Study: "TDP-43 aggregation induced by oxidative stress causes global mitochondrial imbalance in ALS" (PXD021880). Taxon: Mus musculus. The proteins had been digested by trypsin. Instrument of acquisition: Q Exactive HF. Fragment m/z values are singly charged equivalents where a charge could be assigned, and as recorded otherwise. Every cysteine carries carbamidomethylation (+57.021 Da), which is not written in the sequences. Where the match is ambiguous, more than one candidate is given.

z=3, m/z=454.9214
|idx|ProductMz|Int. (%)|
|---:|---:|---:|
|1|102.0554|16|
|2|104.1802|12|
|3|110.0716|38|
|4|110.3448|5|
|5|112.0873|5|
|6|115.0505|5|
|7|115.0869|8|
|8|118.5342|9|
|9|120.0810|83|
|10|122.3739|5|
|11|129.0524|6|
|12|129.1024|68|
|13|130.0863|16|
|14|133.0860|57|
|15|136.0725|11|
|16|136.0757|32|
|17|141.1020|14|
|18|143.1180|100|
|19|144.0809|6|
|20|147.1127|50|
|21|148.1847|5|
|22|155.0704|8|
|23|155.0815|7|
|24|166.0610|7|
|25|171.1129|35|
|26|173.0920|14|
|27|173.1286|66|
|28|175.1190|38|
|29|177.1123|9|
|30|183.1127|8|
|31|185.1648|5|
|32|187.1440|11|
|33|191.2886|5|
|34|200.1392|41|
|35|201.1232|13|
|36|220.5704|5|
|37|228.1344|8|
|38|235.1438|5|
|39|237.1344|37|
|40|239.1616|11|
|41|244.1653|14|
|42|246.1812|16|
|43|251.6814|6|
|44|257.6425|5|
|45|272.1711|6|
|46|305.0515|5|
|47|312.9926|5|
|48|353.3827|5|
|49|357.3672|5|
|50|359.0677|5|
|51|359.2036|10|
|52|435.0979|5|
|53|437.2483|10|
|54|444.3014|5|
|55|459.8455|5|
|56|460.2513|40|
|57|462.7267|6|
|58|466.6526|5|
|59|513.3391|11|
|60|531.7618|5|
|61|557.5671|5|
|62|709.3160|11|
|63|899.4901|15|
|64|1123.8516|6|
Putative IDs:
* NLVHPTQLTSPR (99%)
Elemental formula: C59H99N19O18
Error: +0.6 ppm
Share of listed intensity explained: 18%
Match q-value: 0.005
Neutral mass: 1361.742 Da
Assigned peaks:
mz,ion
110.0716,imm. H
112.0873,imm. R-NH3
175.1190,y1
200.1392,a2
228.1344,b2
272.1711,y2
359.2036,y3
460.2513,y4
899.4901,y8